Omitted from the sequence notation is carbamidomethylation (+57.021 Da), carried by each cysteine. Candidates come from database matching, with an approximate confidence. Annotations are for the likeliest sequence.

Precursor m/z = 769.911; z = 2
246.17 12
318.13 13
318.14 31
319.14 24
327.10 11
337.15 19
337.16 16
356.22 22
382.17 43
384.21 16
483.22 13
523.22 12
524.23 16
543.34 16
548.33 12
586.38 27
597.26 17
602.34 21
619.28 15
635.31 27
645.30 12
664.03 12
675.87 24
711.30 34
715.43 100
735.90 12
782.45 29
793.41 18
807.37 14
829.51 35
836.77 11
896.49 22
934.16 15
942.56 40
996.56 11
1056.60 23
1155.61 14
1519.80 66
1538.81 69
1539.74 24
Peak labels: y5 586.38 | y6 715.43 | y8 942.56 | y9 1056.60 | y10²⁺ 602.34 | y11²⁺ 675.87 | b4 483.22 | b5 597.26 | b6 711.30 | b3-H2O 318.14 | b7-NH3 807.37 | precursor 1538.81
Candidates: {"STFFNNIELQVVK": 0.99}
PTMs: none; Elemental formula: C71H111N17O21; Matched intensity: 43%; Cleavages seen: 7 of 12; Neutral mass: 1537.807 Da

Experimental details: Digestion protease: trypsin.